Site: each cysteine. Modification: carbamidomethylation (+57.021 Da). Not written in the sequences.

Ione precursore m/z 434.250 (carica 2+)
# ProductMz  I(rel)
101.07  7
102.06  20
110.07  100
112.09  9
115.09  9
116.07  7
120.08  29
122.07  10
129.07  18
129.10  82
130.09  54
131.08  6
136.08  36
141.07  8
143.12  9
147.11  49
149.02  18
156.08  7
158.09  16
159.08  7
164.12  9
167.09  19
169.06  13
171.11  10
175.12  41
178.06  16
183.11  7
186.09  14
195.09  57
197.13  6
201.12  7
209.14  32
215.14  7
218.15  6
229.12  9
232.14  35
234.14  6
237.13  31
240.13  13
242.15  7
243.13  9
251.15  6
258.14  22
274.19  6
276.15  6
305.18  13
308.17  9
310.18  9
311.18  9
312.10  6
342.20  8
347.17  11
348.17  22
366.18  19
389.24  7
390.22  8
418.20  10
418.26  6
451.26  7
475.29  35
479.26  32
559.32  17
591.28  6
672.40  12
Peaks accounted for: 147.11 y1+ +K | 276.15 y2+ +E | 389.24 y3+ +I | 237.13 b2+ +HV | 366.18 b3+ +E | 479.26 b4+ +I | 240.13 b4++ | 129.10 y1-H2O+ | 130.09 y1-NH3+ | 258.14 y2-H2O+ | 348.17 b3-H2O+ | 209.14 a2+ | 451.26 a4+ | 342.20 int(VEI) | 102.06 E immonium | 110.07 H immonium
Call: HVEIIEK
Confidence in the match: probable, 95%
Next best: nothing close
PTMs: none; Explained intensity: 44%; Bond coverage: 5 of 6; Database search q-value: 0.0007; Measured neutral mass: 866.485 Da; Order taken from the database: H1-V2

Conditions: The sample material stems from Arabidopsis thaliana. Peptides were generated by digestion with trypsin. These are HCD spectra acquired on Q Exactive Plus.